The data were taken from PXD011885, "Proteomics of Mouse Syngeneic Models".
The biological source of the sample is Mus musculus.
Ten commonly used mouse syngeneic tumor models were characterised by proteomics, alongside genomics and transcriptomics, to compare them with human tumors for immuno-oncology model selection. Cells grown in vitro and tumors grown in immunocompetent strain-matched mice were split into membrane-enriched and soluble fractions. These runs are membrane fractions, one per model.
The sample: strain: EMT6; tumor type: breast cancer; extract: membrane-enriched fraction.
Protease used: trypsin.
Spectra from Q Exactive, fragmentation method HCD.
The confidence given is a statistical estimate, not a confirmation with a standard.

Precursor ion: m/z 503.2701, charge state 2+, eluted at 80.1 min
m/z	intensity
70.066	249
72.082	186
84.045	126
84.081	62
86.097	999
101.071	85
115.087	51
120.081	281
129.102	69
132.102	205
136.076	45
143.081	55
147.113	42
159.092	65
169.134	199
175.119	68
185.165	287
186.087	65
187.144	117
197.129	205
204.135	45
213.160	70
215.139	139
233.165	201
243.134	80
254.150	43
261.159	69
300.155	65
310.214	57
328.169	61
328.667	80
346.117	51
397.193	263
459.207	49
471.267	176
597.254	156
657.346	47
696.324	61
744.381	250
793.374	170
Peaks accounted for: 147.11: y1 +K, 204.14: y2 +G, 597.25: y5 +MMM, 696.32: y6 +V, 793.37: y7 +P, 397.19: y7++, 213.16: b2 +VI, 310.21: b3 +P, 129.10: y1-H2O, 185.17: a2, 169.13: internal-PV-CO, 197.13: internal-PV, 328.17: internal-PVM, 459.21: internal-PVMM, 70.07: immonium P, 72.08: immonium V, 84.08: immonium K-NH3, 86.10: immonium L/I
Peptide: VIPVMMMGK (confidence 0.99)
Modified residues: none | Precursor mass error: +3.5 ppm | Intensity explained: 58% | Measured neutral mass: 1004.526 Da